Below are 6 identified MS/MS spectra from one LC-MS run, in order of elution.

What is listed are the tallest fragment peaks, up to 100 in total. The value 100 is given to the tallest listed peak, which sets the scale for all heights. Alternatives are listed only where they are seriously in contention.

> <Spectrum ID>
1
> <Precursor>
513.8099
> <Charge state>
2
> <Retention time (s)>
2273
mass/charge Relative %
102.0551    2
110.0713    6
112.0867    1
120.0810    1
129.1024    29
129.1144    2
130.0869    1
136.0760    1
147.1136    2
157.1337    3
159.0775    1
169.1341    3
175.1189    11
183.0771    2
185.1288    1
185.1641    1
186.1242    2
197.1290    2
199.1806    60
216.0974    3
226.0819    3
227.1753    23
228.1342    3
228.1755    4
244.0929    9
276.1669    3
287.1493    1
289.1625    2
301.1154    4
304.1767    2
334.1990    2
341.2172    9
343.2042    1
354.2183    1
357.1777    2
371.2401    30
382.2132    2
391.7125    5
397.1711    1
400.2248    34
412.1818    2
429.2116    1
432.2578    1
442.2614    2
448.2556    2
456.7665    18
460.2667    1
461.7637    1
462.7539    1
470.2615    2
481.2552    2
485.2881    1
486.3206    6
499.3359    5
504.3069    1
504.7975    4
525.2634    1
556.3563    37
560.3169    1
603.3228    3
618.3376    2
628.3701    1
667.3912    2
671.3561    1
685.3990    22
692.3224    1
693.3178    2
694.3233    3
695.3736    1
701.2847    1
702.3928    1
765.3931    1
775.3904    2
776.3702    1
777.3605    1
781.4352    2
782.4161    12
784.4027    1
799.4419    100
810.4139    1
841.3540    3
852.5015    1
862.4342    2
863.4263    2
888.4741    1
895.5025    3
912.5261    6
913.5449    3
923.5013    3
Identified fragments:
- y1 +R, 175.1189
- y3 +PV, 371.2401
- y4 +K, 499.3359
- y5 +G, 556.3563
- y6 +E, 685.3990
- y6^2, 343.2042
- y7 +N, 799.4419
- y7^2, 400.2248
- y8 +L, 912.5261
- y8^2, 456.7665
- b2 +LL, 227.1753
- b3 +N, 341.2172
- b4 +E, 470.2615
- y6-18, 667.3912
- y6-18^2, 334.1990
- y7-18, 781.4352
- y7-17, 782.4161
- y7-17^2, 391.7125
- y8-17, 895.5025
- y8-17^2, 448.2556
- a2, 199.1806
- p-18^2, 504.3069
- p-17^2, 504.7975
- internal-PV-28, 169.1341
- internal-GK, 186.1242
- internal-PV, 197.1290
- internal-NE-28, 216.0974
- internal-NE-18, 226.0819
- internal-LN, 228.1342
- internal-NE, 244.0929
- internal-NEG, 301.1154
- internal-LNE, 357.1777
- internal-NEGK, 429.2116
- immonium E, 102.0551
- immonium R-17, 112.0867
- immonium R, 129.1144
Plausible peptides:
#1 LLNEGKPVR picked at isotope +1: high

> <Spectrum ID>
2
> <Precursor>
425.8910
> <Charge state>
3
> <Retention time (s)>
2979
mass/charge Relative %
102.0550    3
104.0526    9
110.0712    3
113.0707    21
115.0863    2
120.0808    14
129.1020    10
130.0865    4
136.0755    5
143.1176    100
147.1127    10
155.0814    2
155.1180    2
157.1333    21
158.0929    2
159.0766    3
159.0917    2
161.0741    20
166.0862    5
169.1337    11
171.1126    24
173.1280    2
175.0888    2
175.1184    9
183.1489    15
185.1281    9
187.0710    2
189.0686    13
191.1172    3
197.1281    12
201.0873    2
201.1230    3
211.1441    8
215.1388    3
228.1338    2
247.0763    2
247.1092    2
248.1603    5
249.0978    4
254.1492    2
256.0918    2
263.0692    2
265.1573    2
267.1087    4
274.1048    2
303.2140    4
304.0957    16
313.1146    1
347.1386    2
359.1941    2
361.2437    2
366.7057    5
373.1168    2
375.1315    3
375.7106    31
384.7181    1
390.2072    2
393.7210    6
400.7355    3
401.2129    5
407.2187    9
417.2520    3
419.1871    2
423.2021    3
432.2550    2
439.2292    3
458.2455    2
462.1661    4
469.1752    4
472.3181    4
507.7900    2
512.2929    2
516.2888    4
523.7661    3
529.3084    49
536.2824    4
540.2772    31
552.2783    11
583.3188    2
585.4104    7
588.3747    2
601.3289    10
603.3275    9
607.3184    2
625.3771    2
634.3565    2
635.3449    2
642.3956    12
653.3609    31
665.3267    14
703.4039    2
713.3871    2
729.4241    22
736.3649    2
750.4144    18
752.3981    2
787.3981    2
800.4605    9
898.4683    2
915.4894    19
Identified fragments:
- y1 +K, 147.1127
- y2 +R, 303.2140
- y3 +E, 432.2550
- y4 +P, 529.3084
- y4^2, 265.1573
- y5 +L, 642.3956
- y6 +S, 729.4241
- y7 +A, 800.4605
- y7^2, 400.7355
- y8 +D, 915.4894
- y8^2, 458.2455
- y9^2 +M, 523.7661
- y10^2 +G, 552.2783
- b2 +AV, 171.1126
- b3 +G, 228.1338
- y1-18, 129.1020
- y1-17, 130.0865
- y8-17, 898.4683
- a2, 143.1176
- internal-DAS-18, 256.0918
- internal-DAS, 274.1048
- internal-GMD, 304.0957
- internal-GMDA, 375.1315
- immonium E, 102.0550
- immonium M, 104.0526
Plausible peptides:
#1 AVGMDASLPERK picked at isotope +2: high

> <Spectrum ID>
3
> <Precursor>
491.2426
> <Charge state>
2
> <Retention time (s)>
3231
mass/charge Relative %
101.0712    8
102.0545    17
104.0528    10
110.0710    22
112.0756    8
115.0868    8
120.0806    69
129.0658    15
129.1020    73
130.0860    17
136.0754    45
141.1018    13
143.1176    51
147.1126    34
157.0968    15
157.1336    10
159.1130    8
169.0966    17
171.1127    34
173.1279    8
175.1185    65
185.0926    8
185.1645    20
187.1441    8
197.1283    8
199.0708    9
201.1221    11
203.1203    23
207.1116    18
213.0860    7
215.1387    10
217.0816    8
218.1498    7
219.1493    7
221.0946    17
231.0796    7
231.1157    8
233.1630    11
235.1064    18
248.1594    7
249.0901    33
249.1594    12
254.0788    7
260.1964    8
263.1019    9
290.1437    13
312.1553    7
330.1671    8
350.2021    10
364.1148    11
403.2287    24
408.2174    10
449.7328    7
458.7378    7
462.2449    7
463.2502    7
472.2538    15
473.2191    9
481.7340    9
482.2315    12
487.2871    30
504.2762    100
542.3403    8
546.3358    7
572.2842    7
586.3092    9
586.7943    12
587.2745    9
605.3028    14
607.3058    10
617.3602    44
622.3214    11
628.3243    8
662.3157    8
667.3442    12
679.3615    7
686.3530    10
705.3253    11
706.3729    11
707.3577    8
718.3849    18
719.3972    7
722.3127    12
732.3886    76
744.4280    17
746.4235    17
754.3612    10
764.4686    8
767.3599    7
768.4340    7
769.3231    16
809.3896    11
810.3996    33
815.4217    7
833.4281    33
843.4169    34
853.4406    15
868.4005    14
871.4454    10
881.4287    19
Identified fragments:
- y1 +R, 175.1185
- y2 +D, 290.1437
- y3 +L, 403.2287
- y4 +T, 504.2762
- y5 +I, 617.3602
- y6 +D, 732.3886
- y7 +T, 833.4281
- b2 +M[Oxidation]T, 249.0901
- b3 +D, 364.1148
- y7-18, 815.4217
- y7-18^2, 408.2174
- b2-64, 185.0926
- b2-18, 231.0796
- a2, 221.0946
- p-64^2, 458.7378
- p-18^2, 481.7340
- p-17^2, 482.2315
- internal-TDI-18, 312.1553
- internal-TDI, 330.1671
- immonium M, 104.0528
Plausible peptides:
#1 M[Oxidation]TDITLDR picked at isotope +1: high

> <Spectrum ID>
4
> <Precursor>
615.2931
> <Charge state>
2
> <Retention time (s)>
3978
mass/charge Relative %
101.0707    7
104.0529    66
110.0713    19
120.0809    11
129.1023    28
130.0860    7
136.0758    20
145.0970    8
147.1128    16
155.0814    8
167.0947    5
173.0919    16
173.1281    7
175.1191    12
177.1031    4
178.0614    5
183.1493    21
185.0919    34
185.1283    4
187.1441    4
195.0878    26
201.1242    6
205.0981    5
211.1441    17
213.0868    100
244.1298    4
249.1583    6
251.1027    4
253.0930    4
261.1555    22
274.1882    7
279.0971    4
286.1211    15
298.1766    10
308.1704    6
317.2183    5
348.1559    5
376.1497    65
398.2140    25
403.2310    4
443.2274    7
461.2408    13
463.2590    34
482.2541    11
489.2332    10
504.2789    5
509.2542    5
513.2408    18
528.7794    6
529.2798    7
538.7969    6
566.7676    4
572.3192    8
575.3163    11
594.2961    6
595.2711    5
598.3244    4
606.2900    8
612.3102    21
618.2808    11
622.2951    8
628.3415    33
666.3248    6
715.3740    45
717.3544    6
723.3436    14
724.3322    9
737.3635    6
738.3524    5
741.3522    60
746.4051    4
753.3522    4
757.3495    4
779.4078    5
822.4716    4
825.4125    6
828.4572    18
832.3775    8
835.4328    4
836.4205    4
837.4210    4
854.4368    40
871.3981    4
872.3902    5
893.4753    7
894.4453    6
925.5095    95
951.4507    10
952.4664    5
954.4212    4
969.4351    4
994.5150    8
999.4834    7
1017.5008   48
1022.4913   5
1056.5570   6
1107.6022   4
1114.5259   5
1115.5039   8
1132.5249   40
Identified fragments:
- y1 +K, 147.1128
- y2 +N, 261.1555
- y3 +H, 398.2140
- y4 +D, 513.2408
- y5 +V, 612.3102
- y6 +E, 741.3522
- y7 +I, 854.4368
- y8 +Y, 1017.5008
- y8^2, 509.2542
- y9 +D, 1132.5249
- y9^2, 566.7676
- b2 +PD, 213.0868
- b3 +Y, 376.1497
- b4 +I, 489.2332
- b5 +E, 618.2808
- b7 +VD, 832.3775
- b8 +H, 969.4351
- y1-18, 129.1023
- y1-17, 130.0860
- y2-17, 244.1298
- y5-18, 594.2961
- y6-18, 723.3436
- y6-17, 724.3322
- y7-18, 836.4205
- y8-18, 999.4834
- y9-18, 1114.5259
- y9-17, 1115.5039
- a2, 185.0919
- a3, 348.1559
- a4, 461.2408
- p-18^2, 606.2900
- internal-DY-28, 251.1027
- internal-DH, 253.0930
- internal-DY, 279.0971
- immonium H, 110.0713
- immonium Y, 136.0758
Plausible peptides:
#1 PDYIEVDHNK: high

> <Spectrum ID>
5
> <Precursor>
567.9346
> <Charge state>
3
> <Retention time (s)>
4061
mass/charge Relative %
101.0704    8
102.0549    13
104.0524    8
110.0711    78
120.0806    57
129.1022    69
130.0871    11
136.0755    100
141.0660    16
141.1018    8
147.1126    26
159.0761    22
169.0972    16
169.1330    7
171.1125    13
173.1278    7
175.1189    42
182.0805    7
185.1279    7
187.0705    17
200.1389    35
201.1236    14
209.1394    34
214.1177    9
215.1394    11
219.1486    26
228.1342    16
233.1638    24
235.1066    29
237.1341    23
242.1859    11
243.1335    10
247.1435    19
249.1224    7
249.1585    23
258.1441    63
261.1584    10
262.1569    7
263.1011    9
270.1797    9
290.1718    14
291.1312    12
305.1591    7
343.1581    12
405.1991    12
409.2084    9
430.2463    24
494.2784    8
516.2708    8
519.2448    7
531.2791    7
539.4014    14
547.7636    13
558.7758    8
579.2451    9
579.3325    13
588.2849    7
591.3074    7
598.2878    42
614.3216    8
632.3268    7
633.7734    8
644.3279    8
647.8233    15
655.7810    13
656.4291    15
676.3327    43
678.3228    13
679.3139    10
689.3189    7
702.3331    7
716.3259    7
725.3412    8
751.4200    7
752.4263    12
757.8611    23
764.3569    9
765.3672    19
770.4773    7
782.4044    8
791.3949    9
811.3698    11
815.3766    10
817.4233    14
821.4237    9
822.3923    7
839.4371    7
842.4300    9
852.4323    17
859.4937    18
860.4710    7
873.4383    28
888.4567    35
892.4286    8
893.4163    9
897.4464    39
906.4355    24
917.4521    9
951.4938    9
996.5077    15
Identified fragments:
- y1 +R, 175.1189
- y3 +YR, 494.2784
- y4^2 +D, 305.1591
- y6^2 +AE, 405.1991
- y8^2 +LD, 519.2448
- y9^2 +G, 547.7636
- y10^2 +T, 598.2878
- y11^2 +V, 647.8233
- y12^2 +G, 676.3327
- y13^2 +Y, 757.8611
- y14^2 +D, 815.3766
- b2 +AD, 187.0705
- y4-18, 591.3074
- a2, 159.0761
- internal-GVT, 258.1441
- immonium E, 102.0549
- immonium Y, 136.0755
Plausible peptides:
#1 ADYGVTGLDAEDYRR picked at isotope +1: high

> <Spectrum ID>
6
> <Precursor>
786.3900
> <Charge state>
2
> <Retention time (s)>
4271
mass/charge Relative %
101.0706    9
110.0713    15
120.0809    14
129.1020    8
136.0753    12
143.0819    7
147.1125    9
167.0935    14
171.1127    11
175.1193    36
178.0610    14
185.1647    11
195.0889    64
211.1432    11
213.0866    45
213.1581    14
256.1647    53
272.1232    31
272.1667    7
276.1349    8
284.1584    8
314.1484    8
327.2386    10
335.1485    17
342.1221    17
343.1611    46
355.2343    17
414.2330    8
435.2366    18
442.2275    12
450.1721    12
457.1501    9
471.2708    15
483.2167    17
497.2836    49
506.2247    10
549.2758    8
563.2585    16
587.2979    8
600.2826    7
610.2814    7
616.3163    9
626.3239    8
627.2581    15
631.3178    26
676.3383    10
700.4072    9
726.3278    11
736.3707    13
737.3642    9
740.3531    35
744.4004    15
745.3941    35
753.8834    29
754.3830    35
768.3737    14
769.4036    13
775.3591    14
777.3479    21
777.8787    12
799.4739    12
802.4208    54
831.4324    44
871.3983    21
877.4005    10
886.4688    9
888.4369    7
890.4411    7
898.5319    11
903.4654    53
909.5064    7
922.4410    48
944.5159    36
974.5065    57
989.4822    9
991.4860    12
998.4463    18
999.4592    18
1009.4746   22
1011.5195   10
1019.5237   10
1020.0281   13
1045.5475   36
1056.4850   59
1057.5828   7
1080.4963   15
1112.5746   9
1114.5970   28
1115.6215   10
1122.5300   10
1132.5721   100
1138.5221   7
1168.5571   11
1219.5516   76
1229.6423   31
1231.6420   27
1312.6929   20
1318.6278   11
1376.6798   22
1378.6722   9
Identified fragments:
- y1 +R, 175.1193
- y6, 631.3178
- y7 +I, 744.4004
- y8 +S, 831.4324
- y9 +L, 944.5159
- y10 +L, 1057.5828
- y12 +DG, 1229.6423
- y13 +M[Oxidation], 1376.6798
- b2 +GH, 195.0889
- b3 +M[Oxidation], 342.1221
- b4 +D, 457.1501
- b6 +GL, 627.2581
- b7 +L, 740.3531
- y13-64, 1312.6929
- b5-64, 450.1721
- b6-64, 563.2585
- b7-64, 676.3383
- b9-18, 922.4410
- b11-17, 1122.5300
- a2, 167.0935
- p-64^2, 753.8834
- immonium Q, 101.0706
- immonium H, 110.0713
- p-64^2 isotope, 754.3830
Plausible peptides:
#1 GHM[Oxidation]DGLLSIAQAGER picked at isotope +1: high

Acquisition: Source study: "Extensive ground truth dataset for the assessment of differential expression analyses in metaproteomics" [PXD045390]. The digesting enzyme was trypsin. How were the spectra acquired? On Orbitrap Exploris 480, using HCD.